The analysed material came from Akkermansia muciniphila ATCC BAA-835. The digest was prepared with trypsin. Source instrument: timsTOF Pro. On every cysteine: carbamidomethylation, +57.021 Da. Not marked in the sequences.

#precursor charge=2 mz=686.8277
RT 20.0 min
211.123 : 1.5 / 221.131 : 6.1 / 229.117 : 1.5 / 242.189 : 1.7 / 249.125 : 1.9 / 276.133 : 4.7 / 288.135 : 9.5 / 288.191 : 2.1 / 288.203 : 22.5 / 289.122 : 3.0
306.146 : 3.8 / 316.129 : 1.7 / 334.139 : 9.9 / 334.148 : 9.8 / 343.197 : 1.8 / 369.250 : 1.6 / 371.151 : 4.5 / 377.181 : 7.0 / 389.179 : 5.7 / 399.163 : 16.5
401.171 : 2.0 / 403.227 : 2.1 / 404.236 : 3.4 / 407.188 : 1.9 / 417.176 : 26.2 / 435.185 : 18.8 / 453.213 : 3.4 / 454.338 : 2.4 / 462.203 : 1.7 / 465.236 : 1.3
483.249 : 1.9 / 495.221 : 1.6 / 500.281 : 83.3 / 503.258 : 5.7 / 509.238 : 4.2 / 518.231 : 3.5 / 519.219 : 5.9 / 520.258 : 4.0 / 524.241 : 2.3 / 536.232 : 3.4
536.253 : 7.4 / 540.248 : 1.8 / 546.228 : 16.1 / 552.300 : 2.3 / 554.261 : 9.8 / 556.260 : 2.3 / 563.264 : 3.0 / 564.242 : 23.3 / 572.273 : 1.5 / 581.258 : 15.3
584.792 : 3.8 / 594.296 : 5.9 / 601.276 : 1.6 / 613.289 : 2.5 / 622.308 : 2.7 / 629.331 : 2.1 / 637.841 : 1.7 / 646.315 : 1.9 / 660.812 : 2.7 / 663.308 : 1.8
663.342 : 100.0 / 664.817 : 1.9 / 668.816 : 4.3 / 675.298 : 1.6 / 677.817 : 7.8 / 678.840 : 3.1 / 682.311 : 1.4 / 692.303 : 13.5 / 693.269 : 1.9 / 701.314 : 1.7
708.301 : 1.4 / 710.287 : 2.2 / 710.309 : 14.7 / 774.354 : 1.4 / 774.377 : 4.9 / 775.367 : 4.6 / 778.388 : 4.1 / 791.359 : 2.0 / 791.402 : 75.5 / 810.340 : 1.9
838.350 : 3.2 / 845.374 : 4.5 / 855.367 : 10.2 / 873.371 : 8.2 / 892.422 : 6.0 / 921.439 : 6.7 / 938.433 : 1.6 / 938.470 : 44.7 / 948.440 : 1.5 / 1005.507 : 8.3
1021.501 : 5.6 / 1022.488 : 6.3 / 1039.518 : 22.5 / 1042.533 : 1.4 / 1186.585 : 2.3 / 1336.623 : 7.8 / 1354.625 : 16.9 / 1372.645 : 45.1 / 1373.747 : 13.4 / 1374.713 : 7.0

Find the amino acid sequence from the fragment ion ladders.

Charge 2+ and m/z 686.8277 put the neutral mass of the precursor at 1371.641 Da.

From the C-terminus, the y series, with water plus one proton (19.018) as its origin:
y2 288.203: +269.185 = a gap that fits L/I + R (order open)
y3 403.227: +115.024 = D
y4 500.281: +97.054 = P
y5 663.342: +163.061 = Y
y6 791.402: +128.060 = Q
y7 938.470: +147.068 = F
y8 1039.518: +101.048 = T
y9 1186.585: +147.067 = F
Step from the last y ion to MH+: 186.06 = a gap that fits W, or A + D, or E + G (order open)

For the b series, read from the N-terminus and start from a proton (1.007):
b ion 334.139: +333.132 = a gap that fits F + W, or M(+15.99) + W (order open)
b ion 435.185: +101.046 = T
b ion 710.309: +275.124 = a gap that fits F + Q, or K + M(+15.99) (order open)
b ion 873.371: +163.062 = Y

From these steps alone: <186.06>FTFQYPD<269.185>.

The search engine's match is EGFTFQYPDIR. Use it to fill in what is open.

The gap of 186.06 is EG, calculated 186.064.
The gap of 269.185 is IR, calculated 269.185.
Peptide mass: 1371.646 Da (calculated).

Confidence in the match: 99%
Peaks accounted for:
229.117 DI internal
276.133 FQ internal
288.203 y2
306.146 a3
316.129 b3-H2O
334.139 b3
377.181 TFQ internal
389.179 QYP internal
403.227 y3
407.188 a4
417.176 b4-H2O
435.185 b4
453.213 GFTF internal
483.249 y4-NH3
500.281 y4
520.258 y8++
564.242 b5-H2O
584.792 y9-H2O++
622.308 y10++
646.315 y5-NH3
663.342 y5
677.817 parent-H2O++
692.303 b6-H2O
710.309 b6
774.377 y6-NH3
791.402 y6
855.367 b7-H2O
873.371 b7
921.439 y7-NH3
938.470 y7
1021.501 y8-H2O
1022.488 y8-NH3
1039.518 y8
1186.585 y9
1372.645 parent